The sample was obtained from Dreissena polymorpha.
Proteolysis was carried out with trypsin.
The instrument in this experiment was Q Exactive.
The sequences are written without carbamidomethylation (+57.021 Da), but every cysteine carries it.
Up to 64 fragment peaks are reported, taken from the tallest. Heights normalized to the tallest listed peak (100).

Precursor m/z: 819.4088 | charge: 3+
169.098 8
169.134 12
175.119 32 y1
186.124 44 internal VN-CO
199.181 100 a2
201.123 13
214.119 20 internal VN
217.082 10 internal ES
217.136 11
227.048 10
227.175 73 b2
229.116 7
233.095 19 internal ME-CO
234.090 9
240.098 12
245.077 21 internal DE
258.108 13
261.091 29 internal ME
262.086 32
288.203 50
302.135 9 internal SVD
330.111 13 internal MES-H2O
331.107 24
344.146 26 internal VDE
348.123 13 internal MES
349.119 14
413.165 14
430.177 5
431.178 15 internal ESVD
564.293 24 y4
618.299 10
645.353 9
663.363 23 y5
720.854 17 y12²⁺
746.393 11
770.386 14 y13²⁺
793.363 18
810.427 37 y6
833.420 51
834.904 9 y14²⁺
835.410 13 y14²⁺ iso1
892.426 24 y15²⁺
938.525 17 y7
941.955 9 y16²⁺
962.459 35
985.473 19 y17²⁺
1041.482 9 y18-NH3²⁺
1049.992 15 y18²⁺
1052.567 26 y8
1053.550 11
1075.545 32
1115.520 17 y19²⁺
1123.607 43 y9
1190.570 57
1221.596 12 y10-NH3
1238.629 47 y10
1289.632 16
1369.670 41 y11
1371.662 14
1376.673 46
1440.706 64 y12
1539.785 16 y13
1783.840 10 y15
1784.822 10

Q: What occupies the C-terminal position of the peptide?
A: Arginine, written R.

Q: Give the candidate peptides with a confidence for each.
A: LLMESVDEVAMDANKFVNFQR
Reliability: 90%
Probably mixed in: TCSVDLEGMLEDLR (2+), giving b2 262.086, y2 288.203, b3 349.119, y5 645.353, y7 833.420, y8 962.459, y9 1075.545, y10 1190.570, y12 1376.673